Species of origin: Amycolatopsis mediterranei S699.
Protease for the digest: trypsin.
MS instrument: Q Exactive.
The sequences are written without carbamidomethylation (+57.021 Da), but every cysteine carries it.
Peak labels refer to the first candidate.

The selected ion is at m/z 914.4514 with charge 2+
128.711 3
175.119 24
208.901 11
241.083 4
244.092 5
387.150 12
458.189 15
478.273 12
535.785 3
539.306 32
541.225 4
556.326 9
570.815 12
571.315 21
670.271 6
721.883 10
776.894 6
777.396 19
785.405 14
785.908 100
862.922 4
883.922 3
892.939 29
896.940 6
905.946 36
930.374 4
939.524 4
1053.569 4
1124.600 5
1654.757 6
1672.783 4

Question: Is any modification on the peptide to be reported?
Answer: Affirmative: acetylation on the N-terminus.

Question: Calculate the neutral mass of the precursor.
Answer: 1826.888 Da, i.e. (m/z − 1.00728) × 2.

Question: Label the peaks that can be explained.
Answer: y(1) +R (175.119) | y(4) +PQR (556.326) | y(9) 2+ (478.273) | y(11) 2+ +AN (570.815) | y(15) 2+ (785.405) | b(3) +[+42.0106]-TDQ (387.150) | b(4) +A (458.189) | b(9) (930.374) | y(4)-NH3 (539.306) | y(15)-NH3 2+ (776.894) | b(2)-H2O (241.083) | b(5)-H2O (541.225) | b(6)-H2O (670.271) | p-NH3 2+ (905.946) | internal-DQ (244.092)

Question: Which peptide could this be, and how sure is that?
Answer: [+42.0106]-TDQATEANGAATVPQRR
Match confidence: 99%

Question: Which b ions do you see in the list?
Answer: b3, b4 and b9.